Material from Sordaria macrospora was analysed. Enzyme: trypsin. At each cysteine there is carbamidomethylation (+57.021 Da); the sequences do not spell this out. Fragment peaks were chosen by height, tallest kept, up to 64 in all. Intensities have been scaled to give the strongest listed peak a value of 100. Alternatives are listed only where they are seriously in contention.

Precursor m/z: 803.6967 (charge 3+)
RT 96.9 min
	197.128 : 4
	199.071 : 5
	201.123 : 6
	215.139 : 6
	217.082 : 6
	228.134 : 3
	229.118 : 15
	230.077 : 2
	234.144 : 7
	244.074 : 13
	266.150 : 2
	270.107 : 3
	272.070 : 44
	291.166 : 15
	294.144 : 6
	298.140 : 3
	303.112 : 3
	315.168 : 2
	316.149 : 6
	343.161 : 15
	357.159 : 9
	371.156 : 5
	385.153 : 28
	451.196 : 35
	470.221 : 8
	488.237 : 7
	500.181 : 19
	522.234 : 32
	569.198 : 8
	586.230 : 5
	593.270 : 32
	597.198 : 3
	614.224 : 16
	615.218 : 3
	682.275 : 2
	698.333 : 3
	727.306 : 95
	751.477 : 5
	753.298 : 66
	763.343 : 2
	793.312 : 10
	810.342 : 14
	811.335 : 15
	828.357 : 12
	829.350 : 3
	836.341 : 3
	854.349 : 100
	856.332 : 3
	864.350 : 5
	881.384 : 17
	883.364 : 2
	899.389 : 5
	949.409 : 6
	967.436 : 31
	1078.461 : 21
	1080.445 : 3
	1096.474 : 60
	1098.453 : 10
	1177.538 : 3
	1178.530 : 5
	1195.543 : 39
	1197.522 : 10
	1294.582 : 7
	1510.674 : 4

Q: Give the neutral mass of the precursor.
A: 2408.068 Da, found by subtracting 1.00728 from the m/z and multiplying the difference by 3.

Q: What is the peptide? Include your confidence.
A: (-17.03)-QCLDNLTASEVVELTCAACGSK
Match confidence: very high

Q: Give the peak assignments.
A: 854.349 (y(8)), 727.306 (b(6)), 753.298 (y(7)), 1096.474 (y(10)), 272.070 (b(2)), 1195.543 (y(11)), 451.196 (y(4)), 593.270 (y(6)), 522.234 (y(5)), 967.436 (y(9)), 385.153 (b(3)), 1078.461 (y(10)-H2O), 500.181 (b(4)), 881.384 (b(8)-H2O), 614.224 (b(5)), 229.118 (internal-LD), 291.166 (y(3)), 811.335 (b(7)-NH3), 343.161 (internal-LDN), 810.342 (b(7)-H2O), 244.074 (a(2)), 828.357 (b(7)), 357.159 (a(3)), 234.144 (y(2)), 316.149 (internal-SEV), 217.082 (internal-SE), 201.123 (internal-LD-CO), 215.139 (internal-LT), 199.071 (internal-SE-H2O), 899.389 (b(8)), 586.230 (a(5)), 1510.674 (y(14)), 197.128 (internal-LT-H2O), 836.341 (y(8)-H2O), 298.140 (internal-SEV-H2O), 1177.538 (y(11)-H2O), 303.112 (internal-CAA), 597.198 (b(5)-NH3), 228.134 (internal-NL), 230.077 (internal-DN)